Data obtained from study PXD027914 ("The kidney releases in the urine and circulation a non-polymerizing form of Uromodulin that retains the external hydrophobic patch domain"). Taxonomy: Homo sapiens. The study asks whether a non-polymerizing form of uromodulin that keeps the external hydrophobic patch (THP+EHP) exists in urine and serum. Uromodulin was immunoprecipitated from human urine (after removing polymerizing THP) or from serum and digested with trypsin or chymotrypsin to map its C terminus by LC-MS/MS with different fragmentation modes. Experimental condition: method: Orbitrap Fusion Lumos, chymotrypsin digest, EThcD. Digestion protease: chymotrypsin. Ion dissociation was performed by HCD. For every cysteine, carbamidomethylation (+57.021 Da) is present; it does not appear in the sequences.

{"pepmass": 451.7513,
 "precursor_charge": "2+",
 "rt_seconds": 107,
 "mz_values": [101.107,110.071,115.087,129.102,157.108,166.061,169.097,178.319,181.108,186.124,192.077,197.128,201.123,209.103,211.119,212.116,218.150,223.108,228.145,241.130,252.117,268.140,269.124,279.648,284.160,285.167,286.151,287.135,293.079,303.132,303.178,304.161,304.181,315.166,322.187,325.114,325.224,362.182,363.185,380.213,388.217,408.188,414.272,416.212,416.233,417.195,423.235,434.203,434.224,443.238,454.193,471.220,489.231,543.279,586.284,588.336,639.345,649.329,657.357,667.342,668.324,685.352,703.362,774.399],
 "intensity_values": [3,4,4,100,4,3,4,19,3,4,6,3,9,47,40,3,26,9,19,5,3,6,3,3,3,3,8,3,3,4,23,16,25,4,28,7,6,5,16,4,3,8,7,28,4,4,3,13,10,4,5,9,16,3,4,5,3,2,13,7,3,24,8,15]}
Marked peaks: 218.15: y2 | 685.35: b7 | 489.23: b5 | 774.40: y8 | 657.36: a7 | 201.12: y2-NH3 | 471.22: b5-H2O | 703.36: y7 | 667.34: b7-H2O | 414.27: y4 | 325.22: internal PVK | 588.34: y6 | 315.17: b3 | 586.28: b6 | 443.24: p-NH3^2+ | 284.16: internal SPV | 668.32: b7-NH3 | 101.11: a1
Call: KADSSPVKA
Confidence: 0.99
PTMs: none
Chemical formula: C38H67N11O14
Theoretical neutral mass: 901.4869 Da
Error: +1.3 ppm
Matched intensity: 24%
Bond coverage: 6 of 8
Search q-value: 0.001
Precursor neutral mass: 901.488 Da
Specificity: one end was not made by the enzyme